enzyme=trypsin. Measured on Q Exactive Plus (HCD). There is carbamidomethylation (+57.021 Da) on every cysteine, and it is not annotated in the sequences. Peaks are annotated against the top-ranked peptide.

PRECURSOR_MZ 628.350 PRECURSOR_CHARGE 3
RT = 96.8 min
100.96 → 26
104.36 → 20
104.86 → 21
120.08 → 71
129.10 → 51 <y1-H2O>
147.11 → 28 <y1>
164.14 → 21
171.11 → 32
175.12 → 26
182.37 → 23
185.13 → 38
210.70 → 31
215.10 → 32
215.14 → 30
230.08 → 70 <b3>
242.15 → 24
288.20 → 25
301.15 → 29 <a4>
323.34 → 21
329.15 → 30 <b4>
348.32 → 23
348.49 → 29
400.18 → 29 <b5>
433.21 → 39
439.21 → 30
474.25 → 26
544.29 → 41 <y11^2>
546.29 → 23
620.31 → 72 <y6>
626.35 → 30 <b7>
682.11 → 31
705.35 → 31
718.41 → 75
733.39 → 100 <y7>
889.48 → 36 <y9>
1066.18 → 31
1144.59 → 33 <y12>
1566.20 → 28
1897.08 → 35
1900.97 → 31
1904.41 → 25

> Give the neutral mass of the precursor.
It comes to 1882.028 Da, via (m/z − 1.00728) × 3.

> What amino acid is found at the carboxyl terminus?
Lysine, i.e. K.

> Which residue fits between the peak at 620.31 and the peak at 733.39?
Subtraction gives 113.08, which matches the residue mass of leucine or isoleucine (L/I) (113.08).

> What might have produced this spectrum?
DGGVALLLGPTGVIGDGMLK
Match confidence: 99%
Next best: none found

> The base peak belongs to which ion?
The m/z 733.39 peak is y7, meaning the last 7 residues (IGDGMLK), charge 1+.